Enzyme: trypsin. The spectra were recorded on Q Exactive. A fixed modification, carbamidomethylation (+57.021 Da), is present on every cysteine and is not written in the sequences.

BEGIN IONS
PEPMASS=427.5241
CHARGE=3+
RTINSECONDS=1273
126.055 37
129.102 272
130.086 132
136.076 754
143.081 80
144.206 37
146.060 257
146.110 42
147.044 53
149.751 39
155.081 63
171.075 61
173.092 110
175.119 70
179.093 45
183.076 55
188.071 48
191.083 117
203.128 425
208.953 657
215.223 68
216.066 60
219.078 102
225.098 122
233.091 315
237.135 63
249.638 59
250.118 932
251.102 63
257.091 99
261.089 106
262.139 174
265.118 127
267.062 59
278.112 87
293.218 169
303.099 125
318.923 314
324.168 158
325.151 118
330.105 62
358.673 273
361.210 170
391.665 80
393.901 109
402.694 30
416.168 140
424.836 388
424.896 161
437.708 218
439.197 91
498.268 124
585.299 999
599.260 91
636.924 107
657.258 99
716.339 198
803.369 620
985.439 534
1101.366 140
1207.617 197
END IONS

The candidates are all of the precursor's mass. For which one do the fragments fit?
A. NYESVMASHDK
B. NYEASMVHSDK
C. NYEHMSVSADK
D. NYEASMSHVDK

The answer is D, NYEASMSHVDK.

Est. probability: 99%
Explained peaks: 129.102 is y(1)-H2O+, 130.086 is y(1)-NH3+, 136.076 is Imm-Y, 191.083 is internal-SM-CO, 219.078 is internal-SM, 225.098 is internal-SH, 237.135 is internal-HV, 249.638 is y(4)++, 250.118 is a(2)+, 261.089 is b(2)-NH3+, 262.139 is y(2)+, 278.112 is b(2)+, 324.168 is internal-SHV, 358.673 is y(6)++, 361.210 is y(3)+, 437.708 is y(8)++, 439.197 is internal-SHVD, 498.268 is y(4)+, 585.299 is y(5)+, 716.339 is y(6)+, 803.369 is y(7)+, 985.439 is y(9)-H2O+